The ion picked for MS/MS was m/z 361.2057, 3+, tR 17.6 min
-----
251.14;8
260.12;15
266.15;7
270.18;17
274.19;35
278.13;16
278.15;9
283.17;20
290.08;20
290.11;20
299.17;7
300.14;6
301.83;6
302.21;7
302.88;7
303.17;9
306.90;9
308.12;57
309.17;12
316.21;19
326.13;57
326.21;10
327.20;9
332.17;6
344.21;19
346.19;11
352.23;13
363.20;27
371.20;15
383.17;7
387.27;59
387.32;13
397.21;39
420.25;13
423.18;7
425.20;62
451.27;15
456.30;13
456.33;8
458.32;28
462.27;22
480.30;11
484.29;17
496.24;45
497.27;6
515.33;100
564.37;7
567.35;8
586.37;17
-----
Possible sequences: {"HGMVAAGALVR": "99%"}
Error: +8.3 ppm
Intensity explained: 49%
Backbone bonds with an ion: 6 of 10
Precursor neutral mass: 1080.595 Da
Residues whose order the peaks leave open: H1-M3, G7-A8, V10-R11
Peaks accounted for:
-----
251.14;8 [unassigned]
260.12;15 [unassigned]
266.15;7 [unassigned]
270.18;17 [unassigned]
274.19;35 [y2+]
278.13;16 [unassigned]
278.15;9 [unassigned]
283.17;20 [unassigned]
290.08;20 [unassigned]
290.11;20 [unassigned]
299.17;7 [internal VAAG]
300.14;6 [unassigned]
301.83;6 [unassigned]
302.21;7 [unassigned]
302.88;7 [unassigned]
303.17;9 [unassigned]
306.90;9 [unassigned]
308.12;57 [b3-H2O+]
309.17;12 [unassigned]
316.21;19 [unassigned]
326.13;57 [b3+]
326.21;10 [unassigned]
327.20;9 [unassigned]
332.17;6 [unassigned]
344.21;19 [unassigned]
346.19;11 [unassigned]
352.23;13 [unassigned]
363.20;27 [unassigned]
371.20;15 [unassigned]
383.17;7 [unassigned]
387.27;59 [y3+]
387.32;13 [unassigned]
397.21;39 [a4+]
420.25;13 [unassigned]
423.18;7 [unassigned]
425.20;62 [b4+]
451.27;15 [unassigned]
456.30;13 [unassigned]
456.33;8 [unassigned]
458.32;28 [unassigned]
462.27;22 [unassigned]
480.30;11 [unassigned]
484.29;17 [unassigned]
496.24;45 [b5+]
497.27;6 [unassigned]
515.33;100 [y5+]
564.37;7 [unassigned]
567.35;8 [unassigned]
586.37;17 [y6+]
-----

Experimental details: Source species: Hordeum vulgare. Sample details: strain: Morex. The proteins had been digested by trypsin. Acquired on maXis.